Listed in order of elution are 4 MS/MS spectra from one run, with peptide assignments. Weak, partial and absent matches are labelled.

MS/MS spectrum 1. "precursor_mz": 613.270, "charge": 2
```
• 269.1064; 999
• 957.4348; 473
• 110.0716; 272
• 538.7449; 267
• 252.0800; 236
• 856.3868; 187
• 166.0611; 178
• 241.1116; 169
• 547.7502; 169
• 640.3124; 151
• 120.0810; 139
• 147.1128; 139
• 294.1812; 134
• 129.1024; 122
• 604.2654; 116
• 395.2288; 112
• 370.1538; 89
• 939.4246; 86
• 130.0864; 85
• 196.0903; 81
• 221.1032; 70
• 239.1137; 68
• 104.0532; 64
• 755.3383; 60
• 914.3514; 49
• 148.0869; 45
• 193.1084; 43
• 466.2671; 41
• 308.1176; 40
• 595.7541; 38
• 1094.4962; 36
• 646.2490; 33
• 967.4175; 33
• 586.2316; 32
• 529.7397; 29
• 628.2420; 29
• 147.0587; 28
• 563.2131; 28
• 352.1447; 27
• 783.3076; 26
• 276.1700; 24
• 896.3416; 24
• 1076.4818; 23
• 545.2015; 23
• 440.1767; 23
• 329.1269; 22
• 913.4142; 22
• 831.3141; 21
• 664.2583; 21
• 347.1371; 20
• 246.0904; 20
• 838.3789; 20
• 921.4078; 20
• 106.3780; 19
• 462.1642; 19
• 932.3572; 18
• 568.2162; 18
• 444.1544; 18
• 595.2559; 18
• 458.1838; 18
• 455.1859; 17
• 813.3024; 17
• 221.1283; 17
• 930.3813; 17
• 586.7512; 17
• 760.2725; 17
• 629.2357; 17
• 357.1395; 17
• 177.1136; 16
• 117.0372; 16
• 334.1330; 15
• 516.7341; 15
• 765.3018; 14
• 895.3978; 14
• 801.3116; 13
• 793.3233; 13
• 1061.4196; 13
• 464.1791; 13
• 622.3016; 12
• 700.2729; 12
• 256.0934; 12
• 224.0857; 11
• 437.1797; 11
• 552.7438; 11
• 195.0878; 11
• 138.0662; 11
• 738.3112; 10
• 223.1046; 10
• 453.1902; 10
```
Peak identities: imm. M (104.0532); imm. H (110.0716); imm. F (120.0810); y1-H2O (129.1024); y1-NH3 (130.0864); y1 (147.1128); internal HT-H2O (221.1032); internal HT (239.1137); a2 (241.1116); internal C[Propionamide]A (246.0904); b2 (269.1064); y2-H2O (276.1700); y2 (294.1812); internal C[Propionamide]AT-H2O (329.1269); internal C[Propionamide]AT (347.1371); b3-H2O (352.1447); b3 (370.1538); y3 (395.2288); b4-H2O (453.1902); internal HTTD (455.1859); internal TDC[Propionamide]A (462.1642); y4 (466.2671); y9-H2O(2+) (538.7449); y9(2+) (547.7502); b5-H2O (568.2162); b5 (586.2316); prec-H2O(2+) (604.2654); y5-H2O (622.3016); y5 (640.3124); y6-NH3 (738.3112); y6 (755.3383); b6 (760.2725); b7-H2O (813.3024); b7 (831.3141); y7-H2O (838.3789); y7 (856.3868); b8-H2O (914.3514); b8 (932.3572); y8-H2O (939.4246); y8 (957.4348); b9-H2O (1061.4196); y9-H2O (1076.4818); y9 (1094.4962)
Best match: MHTTDC[Propionamide]ATFK, probable, 90%
Calculated monoisotopic mass: 1224.5267 Da; Intensity explained: 76%; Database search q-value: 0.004; Order not shown by the fragments: none

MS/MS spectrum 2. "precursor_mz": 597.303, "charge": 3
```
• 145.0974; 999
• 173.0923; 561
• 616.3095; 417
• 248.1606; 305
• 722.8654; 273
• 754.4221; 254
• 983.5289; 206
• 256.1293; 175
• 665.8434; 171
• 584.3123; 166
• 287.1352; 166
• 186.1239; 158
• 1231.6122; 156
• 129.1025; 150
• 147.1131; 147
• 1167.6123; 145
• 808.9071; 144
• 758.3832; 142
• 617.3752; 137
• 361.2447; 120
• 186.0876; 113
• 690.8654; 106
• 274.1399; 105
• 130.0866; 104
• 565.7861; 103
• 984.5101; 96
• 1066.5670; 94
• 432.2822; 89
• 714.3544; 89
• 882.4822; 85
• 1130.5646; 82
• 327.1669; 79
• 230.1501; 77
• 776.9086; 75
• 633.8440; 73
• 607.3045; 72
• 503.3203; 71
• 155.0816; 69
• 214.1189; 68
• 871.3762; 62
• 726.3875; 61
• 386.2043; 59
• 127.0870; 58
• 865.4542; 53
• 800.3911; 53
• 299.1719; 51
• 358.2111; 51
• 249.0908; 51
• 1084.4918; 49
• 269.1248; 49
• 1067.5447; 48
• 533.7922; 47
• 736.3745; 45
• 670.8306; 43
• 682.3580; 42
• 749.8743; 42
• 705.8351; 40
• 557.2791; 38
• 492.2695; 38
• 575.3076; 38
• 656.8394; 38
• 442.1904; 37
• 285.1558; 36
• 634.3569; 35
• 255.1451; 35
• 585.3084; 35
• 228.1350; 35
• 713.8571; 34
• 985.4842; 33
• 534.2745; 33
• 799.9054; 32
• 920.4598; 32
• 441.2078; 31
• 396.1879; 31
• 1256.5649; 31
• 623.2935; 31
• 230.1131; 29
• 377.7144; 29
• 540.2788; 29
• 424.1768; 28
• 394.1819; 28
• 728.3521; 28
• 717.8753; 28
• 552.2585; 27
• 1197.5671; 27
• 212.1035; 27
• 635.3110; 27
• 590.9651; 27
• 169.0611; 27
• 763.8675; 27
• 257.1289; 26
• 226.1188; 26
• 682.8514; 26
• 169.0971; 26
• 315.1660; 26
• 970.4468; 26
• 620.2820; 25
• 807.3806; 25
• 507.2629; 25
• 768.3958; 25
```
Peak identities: y1-H2O (129.1025); y1-NH3 (130.0866); a2 (145.0974); y1 (147.1131); b2-H2O (155.0816); b2 (173.0923); internal AN (186.0876); internal NV-CO (186.1239); internal TQ-H2O (212.1035); internal NV (214.1189); internal TQ (230.1131); y2-H2O (230.1501); y2 (248.1606); internal TM[Oxidation] (249.0908); b3-H2O (256.1293); internal TAN-H2O (269.1248); b3 (274.1399); internal ANV (285.1558); internal TAN (287.1352); internal NVT (315.1660); b4-H2O (327.1669); y3 (361.2447); y7(2+) (377.7144); internal TANV (386.2043); internal HNAA (394.1819); y4 (432.2822); b5-H2O (441.2078); b5-NH3 (442.1904); y9(2+) (492.2695); y5 (503.3203); b6-H2O (540.2788); y10(2+) (565.7861); y11-CH4SO(2+) (584.3123); prec-H2O(3+) (590.9651); y11-H2O(2+) (607.3045); y11(2+) (616.3095); y12-CH4SO(2+) (633.8440); y12-H2O(2+) (656.8394); y12(2+) (665.8434); y13-CH4SO(2+) (690.8654); y13-H2O(2+) (713.8571); y13-NH3(2+) (714.3544); y13(2+) (722.8654); y14-CH4SO(2+) (726.3875); y14-NH3(2+) (749.8743); y7 (754.4221); y14(2+) (758.3832); y15-CH4SO(2+) (776.9086); y15-H2O(2+) (799.9054); y15-NH3(2+) (800.3911); y15(2+) (808.9071); y8-NH3 (865.4542); y8 (882.4822); y9 (983.5289); y10-CH4SO (1066.5670); y10 (1130.5646); y11-CH4SO (1167.6123); y11 (1231.6122)
Best match: TATANVTM[Oxidation]TQHNAALTK selected as M+1, confident, 99%
Calculated monoisotopic mass: 1787.8836 Da; Intensity explained: 82%; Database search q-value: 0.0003; Order not shown by the fragments: T1-A2, H11-N12

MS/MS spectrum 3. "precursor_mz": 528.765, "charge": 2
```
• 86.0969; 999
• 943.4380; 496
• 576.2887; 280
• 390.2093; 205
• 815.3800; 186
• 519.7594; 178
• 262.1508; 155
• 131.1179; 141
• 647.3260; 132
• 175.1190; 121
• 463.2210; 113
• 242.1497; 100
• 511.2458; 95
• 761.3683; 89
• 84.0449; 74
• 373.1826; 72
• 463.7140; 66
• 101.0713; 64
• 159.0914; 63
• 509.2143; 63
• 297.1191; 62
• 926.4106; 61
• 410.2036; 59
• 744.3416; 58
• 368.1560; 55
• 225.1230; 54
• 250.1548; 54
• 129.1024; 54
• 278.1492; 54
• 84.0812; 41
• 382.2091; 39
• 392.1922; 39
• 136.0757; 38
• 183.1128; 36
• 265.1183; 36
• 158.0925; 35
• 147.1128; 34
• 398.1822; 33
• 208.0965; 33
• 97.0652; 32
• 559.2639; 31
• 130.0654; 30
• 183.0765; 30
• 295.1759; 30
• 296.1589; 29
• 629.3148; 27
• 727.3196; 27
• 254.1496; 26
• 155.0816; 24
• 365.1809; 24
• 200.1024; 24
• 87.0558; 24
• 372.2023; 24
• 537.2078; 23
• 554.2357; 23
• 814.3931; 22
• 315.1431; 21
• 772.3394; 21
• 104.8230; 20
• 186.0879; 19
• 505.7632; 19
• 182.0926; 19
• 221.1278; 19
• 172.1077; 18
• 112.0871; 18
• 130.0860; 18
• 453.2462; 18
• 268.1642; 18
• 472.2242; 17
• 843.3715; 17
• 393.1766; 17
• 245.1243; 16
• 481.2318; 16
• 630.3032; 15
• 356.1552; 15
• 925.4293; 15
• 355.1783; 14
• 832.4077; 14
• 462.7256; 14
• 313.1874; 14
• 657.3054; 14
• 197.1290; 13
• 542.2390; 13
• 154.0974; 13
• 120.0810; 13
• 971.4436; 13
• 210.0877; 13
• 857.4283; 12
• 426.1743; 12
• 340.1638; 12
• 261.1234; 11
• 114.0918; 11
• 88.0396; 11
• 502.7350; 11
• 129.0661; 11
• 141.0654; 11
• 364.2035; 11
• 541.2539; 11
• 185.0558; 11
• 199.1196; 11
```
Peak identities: imm. Q-NH3 (84.0449); imm. L/I (86.0969); imm. Q (101.0713); imm. R-NH3 (112.0871); y1-NH3 (158.0925); imm. W (159.0914); internal QA-CO (172.1077); y1 (175.1190); internal QA (200.1024); b2-NH3 (225.1230); b2 (242.1497); y2-NH3 (245.1243); y2 (262.1508); b3-H2O (295.1759); b3-NH3 (296.1589); internal QAN[Ammonia-loss] (297.1191); b3 (313.1874); internal WQ (315.1431); internal QAN[Ammonia-loss]A (368.1560); y3-H2O (372.2023); y3-NH3 (373.1826); a4 (382.2091); y3 (390.2093); b4-H2O (392.1922); b4-NH3 (393.1766); b4 (410.2036); internal AN[Ammonia-loss]AW (426.1743); y8-NH3(2+) (463.7140); y8(2+) (472.2242); prec-H2O(2+) (519.7594); y4-NH3 (559.2639); y4 (576.2887); y5-H2O (629.3148); y5-NH3 (630.3032); y5 (647.3260); y6-NH3 (727.3196); y6 (744.3416); y7 (815.3800); y8-H2O (925.4293); y8-NH3 (926.4106); y8 (943.4380)
Best match: LQAN[Ammonia-loss]AWQSR, possible, 45%; alternatively LQ[Ammonia-loss]ANAWQSR, unlikely, 25%
Same sequence; the site is what is uncertain.

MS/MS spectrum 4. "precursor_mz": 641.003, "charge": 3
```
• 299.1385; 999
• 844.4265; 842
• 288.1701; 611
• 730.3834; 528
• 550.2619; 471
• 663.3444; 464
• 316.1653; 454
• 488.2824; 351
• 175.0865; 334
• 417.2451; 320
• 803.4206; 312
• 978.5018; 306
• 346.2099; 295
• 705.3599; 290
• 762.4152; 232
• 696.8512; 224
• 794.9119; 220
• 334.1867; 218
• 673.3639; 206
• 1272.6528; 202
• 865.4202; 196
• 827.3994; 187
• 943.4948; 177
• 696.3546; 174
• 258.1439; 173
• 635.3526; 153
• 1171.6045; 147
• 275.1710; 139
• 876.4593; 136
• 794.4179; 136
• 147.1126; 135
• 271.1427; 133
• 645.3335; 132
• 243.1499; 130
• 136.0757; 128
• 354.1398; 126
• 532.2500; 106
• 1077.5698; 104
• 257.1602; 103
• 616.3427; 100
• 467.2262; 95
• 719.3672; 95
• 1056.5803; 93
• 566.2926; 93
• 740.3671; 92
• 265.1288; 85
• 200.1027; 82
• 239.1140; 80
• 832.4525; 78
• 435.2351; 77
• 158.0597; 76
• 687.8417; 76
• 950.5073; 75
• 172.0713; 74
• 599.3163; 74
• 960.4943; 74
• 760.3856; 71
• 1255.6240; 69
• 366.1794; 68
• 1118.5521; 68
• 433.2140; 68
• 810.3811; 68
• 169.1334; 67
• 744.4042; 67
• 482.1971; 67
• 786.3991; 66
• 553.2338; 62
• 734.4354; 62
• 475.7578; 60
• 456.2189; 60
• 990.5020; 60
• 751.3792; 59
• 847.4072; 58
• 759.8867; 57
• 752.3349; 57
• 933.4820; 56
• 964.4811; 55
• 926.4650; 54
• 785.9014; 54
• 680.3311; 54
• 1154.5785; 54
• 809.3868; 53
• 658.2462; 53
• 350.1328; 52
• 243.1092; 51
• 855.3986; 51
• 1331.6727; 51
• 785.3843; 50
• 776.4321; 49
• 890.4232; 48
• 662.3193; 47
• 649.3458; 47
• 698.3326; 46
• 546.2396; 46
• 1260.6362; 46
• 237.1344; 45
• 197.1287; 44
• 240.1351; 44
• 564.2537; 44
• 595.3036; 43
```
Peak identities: y1 (147.1126); internal PV-CO (169.1334); internal NG (172.0713); internal PV (197.1287); internal QA (200.1027); internal VH (237.1344); internal HT (239.1140); internal GGQ (243.1092); y2-H2O (257.1602); y2-NH3 (258.1439); y2 (275.1710); a2 (288.1701); b2 (316.1653); internal PVH (334.1867); y3 (346.2099); internal HTD (354.1398); y4 (417.2451); b7(2+) (433.2140); internal PVHT (435.2351); internal HTDL (467.2262); y5 (488.2824); internal PVHTD (550.2619); y6-NH3 (599.3163); y6 (616.3427); b5 (649.3458); internal PVHTDL (663.3444); y7 (673.3639); y14-H2O(2+) (696.3546); y14-NH3(2+) (696.8512); y14(2+) (705.3599); y8 (730.3834); y16-H2O(2+) (794.4179); y16-NH3(2+) (794.9119); y16(2+) (803.4206); y9-NH3 (827.3994); y9 (844.4265); b7-H2O (847.4072); b7 (865.4202); y10-NH3 (926.4650); y10 (943.4948); a8 (950.5073); b8-H2O (960.4943); b8 (978.5018); y11 (1056.5803); b9 (1077.5698); y12-NH3 (1154.5785); y12 (1171.6045); y13-NH3 (1255.6240); y13 (1272.6528)
Best match: LW[Oxidation]PVHTDLVNGGQAAAQK, likely, 75%

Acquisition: Organism: Segatella baroniae B14. Experimental condition: strain: B14; material: cells; medium: M2-B. Protein digestion was performed with trypsin. Instrument used: Q Exactive HF. Fragmentation used: HCD.